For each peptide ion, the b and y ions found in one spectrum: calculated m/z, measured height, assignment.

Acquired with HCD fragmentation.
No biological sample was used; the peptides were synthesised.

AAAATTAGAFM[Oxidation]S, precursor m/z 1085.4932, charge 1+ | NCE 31
253.085  100 = y2;
400.154  77 = y3;
615.310  58 = b8;
599.249  52 = y6;
214.119  46 = b3;
285.156  45 = b4;
528.212  43 = y5;
686.347  41 = b9;
487.251  35 = b6;
700.297  28 = y7;
386.203  26 = b5;
558.288  17 = b7;
833.415  14 = b10;
143.081  12 = b2

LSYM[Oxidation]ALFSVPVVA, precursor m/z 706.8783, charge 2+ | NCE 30
385.245  100 = y4;
189.123  72 = y2;
582.259  26 = b5;
695.343  20 = b6;
1028.512  18 = b9;
842.412  15 = b7;
929.444  11 = b8;
484.313  6 = y5;
511.222  6 = b4;
718.413  4 = y7;
201.123  3 = b2;
288.192  3 = y3;
571.345  3 = y6;
364.187  2 = b3

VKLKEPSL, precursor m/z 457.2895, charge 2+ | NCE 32
316.187  100 = y3;
686.408  95 = y6;
407.755  81 = y7^2;
132.102  49 = y1;
814.503  44 = y7;
219.134  37 = y2;
573.324  32 = y5;
228.171  20 = b2;
445.229  19 = y4;
598.392  11 = b5;
341.255  8 = b3;
391.742  7 = b7^2;
348.226  3 = b6^2;
469.350  3 = b4

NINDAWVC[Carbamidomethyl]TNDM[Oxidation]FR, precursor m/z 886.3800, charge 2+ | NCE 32
959.371  100 = y7;
1058.439  92 = y8;
1244.519  58 = y9;
228.134  53 = b2;
799.340  26 = y6;
457.204  25 = b4;
528.241  22 = b5;
1544.626  19 = y12;
1315.556  17 = y10;
469.223  16 = y3;
698.293  15 = y5;
175.119  14 = y1;
714.321  13 = b6;
1430.583  11 = y11;
322.187  9 = y2;
342.177  9 = b3;
813.389  6 = b7

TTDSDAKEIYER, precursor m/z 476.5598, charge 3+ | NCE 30
613.288  100 = y10^2;
709.352  63 = y5;
663.812  59 = y11^2;
555.775  41 = y9^2;
467.225  33 = y3;
580.309  33 = y4;
454.745  30 = y7^2;
837.446  21 = y6;
203.103  19 = b2;
512.259  11 = y8^2;
908.484  11 = y7;
419.227  9 = y6^2;
175.119  7 = y1;
304.162  7 = y2;
1023.511  5 = y8;
1110.543  3 = y9;
318.130  1 = b3;
520.189  1 = b5

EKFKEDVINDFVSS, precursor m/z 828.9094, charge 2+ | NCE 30
609.804  100 = b10^2;
193.082  50 = y2;
876.446  35 = b7;
1218.600  27 = b10;
989.530  26 = b8;
683.338  25 = b11^2;
1365.668  25 = b11;
405.213  19 = b3;
777.378  16 = b6;
732.872  15 = b12^2;
292.150  14 = y3;
662.351  12 = b5;
258.145  11 = b2;
533.308  11 = b4;
1464.737  9 = b12;
106.050  7 = y1;
776.388  7 = b13^2;
1103.573  7 = b9;
1399.674  6 = y12;
439.219  5 = y4;
552.290  5 = b9^2;
626.806  4 = y11^2